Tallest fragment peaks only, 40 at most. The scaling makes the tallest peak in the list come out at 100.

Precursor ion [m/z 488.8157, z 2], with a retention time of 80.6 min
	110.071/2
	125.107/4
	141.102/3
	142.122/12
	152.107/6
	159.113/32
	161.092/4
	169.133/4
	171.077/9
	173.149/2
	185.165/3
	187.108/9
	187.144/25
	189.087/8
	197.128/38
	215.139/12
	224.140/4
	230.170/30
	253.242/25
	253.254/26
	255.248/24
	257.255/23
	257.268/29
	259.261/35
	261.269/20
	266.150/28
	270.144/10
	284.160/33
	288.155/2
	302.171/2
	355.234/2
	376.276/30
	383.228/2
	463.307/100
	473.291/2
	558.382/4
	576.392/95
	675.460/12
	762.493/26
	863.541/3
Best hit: LTSVLSK(+229.16)
Certainty: low, 50%
Lower-ranked matches: LTSVISK(+229.16), low, 50%
The I/L forms fit the peaks equally well.
Precursor neutral mass: 975.617 Da
Interpreted peaks under the best match:
mz,ion
159.113,internal-SV-28
161.092,internal-TS-28
171.077,internal-TS-18
187.108,internal-SV
187.144,a2
189.087,internal-TS
197.128,b2-18
215.139,b2
230.170,tag ion
270.144,internal-TSV-18
284.160,b3-18
288.155,internal-TSV
302.171,b3
376.276,y1
383.228,b4-18
463.307,y2
558.382,y3-18
576.392,y3
675.460,y4
762.493,y5
863.541,y6

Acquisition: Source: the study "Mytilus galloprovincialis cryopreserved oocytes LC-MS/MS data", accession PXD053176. Sample from Mytilus galloprovincialis. Sample details: material: oocytes; multiplexed conditions: seawater control, DMSO 1.5 M, ethylene glycol 1.5 M, each cryoprotectant with flash freezing or monitored slow freezing; fraction: 5. Cleavage enzyme: trypsin. Instrument = LTQ Orbitrap Elite.